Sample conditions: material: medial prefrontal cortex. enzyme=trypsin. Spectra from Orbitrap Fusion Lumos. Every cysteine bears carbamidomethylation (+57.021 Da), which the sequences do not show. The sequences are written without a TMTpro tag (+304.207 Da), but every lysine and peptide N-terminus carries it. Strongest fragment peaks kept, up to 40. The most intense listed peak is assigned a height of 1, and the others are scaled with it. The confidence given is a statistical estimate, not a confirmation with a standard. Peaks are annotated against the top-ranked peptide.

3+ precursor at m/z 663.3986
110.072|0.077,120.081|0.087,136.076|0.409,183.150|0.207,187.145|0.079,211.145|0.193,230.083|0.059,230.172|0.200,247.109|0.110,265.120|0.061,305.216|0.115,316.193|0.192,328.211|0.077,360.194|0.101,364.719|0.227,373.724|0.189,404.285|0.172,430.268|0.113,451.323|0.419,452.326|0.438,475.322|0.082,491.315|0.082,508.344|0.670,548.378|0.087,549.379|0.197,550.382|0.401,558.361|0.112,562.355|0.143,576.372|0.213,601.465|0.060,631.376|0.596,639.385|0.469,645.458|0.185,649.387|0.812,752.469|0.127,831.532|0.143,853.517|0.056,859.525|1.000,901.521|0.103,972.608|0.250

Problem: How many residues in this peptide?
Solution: 13 residues long.

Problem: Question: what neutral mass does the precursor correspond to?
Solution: Applying (m/z − 1.00728) × 3 yields 1987.174 Da.

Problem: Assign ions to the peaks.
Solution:
451.323: y1 +K
508.344: y2 +G
639.385: y3 +M
752.469: y4 +L
853.517: y5 +T
404.285: b1 +V
491.315: b2 +S
562.355: b3 +A
649.387: b4 +S
859.525: b6 +PL
972.608: b7 +L
631.376: b4-H2O
831.532: a6
183.150: internal PL-CO
211.145: internal PL
247.109: internal YT-H2O
265.120: internal YT
136.076: imm. Y
305.216: intact tag

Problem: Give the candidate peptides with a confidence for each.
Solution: VSASPLLYTLMGK (confidence 0.99)